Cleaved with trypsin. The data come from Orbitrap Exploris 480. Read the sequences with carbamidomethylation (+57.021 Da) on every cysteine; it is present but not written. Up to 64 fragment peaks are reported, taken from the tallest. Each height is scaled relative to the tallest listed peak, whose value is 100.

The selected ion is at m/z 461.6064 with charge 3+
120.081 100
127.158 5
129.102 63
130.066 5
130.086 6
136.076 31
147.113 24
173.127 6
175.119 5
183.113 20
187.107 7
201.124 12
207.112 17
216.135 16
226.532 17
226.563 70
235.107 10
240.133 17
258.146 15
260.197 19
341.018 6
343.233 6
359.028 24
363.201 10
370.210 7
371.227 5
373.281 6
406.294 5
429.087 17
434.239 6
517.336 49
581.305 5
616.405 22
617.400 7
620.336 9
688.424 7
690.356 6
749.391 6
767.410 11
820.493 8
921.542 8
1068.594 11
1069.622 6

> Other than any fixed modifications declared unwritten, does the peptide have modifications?
Negative.

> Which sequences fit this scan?
VSKFTGFVGSLLK
Confidence: 0.99

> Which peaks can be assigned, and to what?
120.081 immonium F; 129.102 y1-H2O; 130.086 y1-NH3; 147.113 y1; 173.127 internal-SL-CO; 183.113 internal-SL-H2O; 187.107 b2; 201.124 internal-SL; 216.135 internal-SK; 240.133 internal-GSL-H2O; 258.146 internal-GSL; 260.197 y2; 363.201 internal-SKF; 371.227 internal-GSLL; 373.281 y3; 434.239 internal-KFTG; 517.336 y5; 616.405 y6; 620.336 b6; 767.410 b7; 820.493 y8; 921.542 y9

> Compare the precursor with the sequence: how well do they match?
Since the calculated m/z is 461.6063, the error works out to +0.3 ppm.

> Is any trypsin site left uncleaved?
It contains 1, located after K3.

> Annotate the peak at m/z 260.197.
The peak at m/z 260.197 belongs to y2, i.e. the last 2 residues (LK), charge 1+.